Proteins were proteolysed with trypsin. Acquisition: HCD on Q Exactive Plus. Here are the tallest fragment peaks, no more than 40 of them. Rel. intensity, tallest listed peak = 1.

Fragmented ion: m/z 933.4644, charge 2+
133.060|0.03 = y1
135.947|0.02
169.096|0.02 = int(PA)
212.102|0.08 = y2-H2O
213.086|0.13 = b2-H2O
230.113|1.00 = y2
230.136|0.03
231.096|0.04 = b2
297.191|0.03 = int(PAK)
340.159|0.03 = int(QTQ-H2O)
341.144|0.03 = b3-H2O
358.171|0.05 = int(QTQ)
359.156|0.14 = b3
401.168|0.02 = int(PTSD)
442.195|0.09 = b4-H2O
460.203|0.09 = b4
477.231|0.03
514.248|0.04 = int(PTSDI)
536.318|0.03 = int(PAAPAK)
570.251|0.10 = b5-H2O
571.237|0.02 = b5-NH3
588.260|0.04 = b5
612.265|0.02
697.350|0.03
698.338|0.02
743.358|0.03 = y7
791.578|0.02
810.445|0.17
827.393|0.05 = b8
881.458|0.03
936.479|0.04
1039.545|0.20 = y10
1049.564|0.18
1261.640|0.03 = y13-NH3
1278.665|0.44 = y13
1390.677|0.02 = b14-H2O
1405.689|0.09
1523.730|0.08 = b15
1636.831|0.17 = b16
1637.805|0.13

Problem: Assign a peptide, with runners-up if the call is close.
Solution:
* TEQTQPAAPAKPTSDIPN (99%)